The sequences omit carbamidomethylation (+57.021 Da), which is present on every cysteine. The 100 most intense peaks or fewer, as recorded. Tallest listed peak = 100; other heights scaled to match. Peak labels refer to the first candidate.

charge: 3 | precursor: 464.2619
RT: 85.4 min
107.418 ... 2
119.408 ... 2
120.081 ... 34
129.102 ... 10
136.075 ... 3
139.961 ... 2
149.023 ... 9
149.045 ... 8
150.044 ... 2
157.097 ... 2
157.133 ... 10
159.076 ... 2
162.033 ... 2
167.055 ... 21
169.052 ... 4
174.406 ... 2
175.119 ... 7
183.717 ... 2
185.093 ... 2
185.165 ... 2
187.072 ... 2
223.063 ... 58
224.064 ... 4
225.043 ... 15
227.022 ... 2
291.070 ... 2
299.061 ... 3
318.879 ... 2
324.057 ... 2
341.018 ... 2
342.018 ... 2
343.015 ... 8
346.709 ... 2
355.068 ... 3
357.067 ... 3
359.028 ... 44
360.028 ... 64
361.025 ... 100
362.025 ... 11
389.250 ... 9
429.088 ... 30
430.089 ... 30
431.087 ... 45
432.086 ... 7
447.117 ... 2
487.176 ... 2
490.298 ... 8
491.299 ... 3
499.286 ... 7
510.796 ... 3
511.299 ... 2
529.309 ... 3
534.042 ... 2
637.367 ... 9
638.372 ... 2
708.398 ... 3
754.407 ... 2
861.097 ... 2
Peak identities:
| m/z | ion |
|---|---|
| 175.119 | y1 +R |
| 389.250 | y3 +TL |
| 490.298 | y4 +T |
| 637.367 | y5 +F |
| 708.398 | y6 +A |
| 499.286 | b5 |
| 754.407 | b8 +PSA |
| 120.081 | imm F |
| 491.299 | y4 isotope |
| 638.372 | y5 isotope |
Best match: KALGEPSAFTTLR
Conf.: 90%
Elemental formula: C62H103N17O19
Share of listed intensity explained: 13%
Bonds covered: 6 of 12
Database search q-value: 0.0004
From protein: ATP phosphoribosyltransferase (hisG, B6EJ87)
Protein's organism: Aliivibrio salmonicida
Order not fixed by the main ion series: K1-E5, P6-S7, T11-L12

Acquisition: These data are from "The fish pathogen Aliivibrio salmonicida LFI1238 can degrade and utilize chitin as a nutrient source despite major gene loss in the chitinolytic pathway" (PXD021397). organism=Aliivibrio salmonicida LFI1238. Conditions of this sample: strain: LFI1238; medium: minimal medium with 1% beta-chitin as sole carbon source; time: mid-exponential phase. Digestion of the proteins employed trypsin. Mass spectrometer Q Exactive, fragmentation HCD.